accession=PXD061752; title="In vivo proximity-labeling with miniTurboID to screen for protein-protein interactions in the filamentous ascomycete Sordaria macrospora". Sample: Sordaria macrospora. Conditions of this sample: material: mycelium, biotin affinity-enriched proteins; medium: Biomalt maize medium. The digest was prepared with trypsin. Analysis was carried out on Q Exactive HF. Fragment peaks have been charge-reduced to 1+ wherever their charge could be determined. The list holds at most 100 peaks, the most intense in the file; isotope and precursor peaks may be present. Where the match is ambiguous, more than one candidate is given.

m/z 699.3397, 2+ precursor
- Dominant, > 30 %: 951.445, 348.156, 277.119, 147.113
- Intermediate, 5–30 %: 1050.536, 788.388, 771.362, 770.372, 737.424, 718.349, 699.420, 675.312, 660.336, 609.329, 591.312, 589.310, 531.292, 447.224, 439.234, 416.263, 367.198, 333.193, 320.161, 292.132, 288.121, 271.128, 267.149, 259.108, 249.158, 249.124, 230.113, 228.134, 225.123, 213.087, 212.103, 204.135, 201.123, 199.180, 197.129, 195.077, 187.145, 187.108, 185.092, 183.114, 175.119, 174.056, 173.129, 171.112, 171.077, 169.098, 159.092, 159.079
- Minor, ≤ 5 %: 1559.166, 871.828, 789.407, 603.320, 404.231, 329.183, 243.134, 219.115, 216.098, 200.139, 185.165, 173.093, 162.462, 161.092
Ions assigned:
171.112	internal AV
175.119	y_1
219.115	internal FA
249.124	a_2
259.108	b_2-H2O
277.119	b_2
292.132	internal YQ
320.161	a_3
348.156	b_3
416.263	y_3
447.224	b_4
531.292	y_4
660.336	y_5
770.372	y_6-H2O
771.362	y_6-NH3
788.388	y_6
951.445	y_7
1050.536	y_8
Sequences that fit:
- (fo)-TFAVYQEDLQR [fairly confident, 85%]
PTMs: formylation on the N-terminus | Formula: C62H92N16O21 | Monoisotopic mass: 1396.6623 Da | Share of listed intensity explained: 47% | Bond coverage: 8 of 10 | Protein match: Methyltransferase (SMACR_03857, A0A8S9A429) | Residues: 266-276 | Observed mass: 1396.665 Da | Residues whose order the peaks leave open: T1-F2, L9-Q10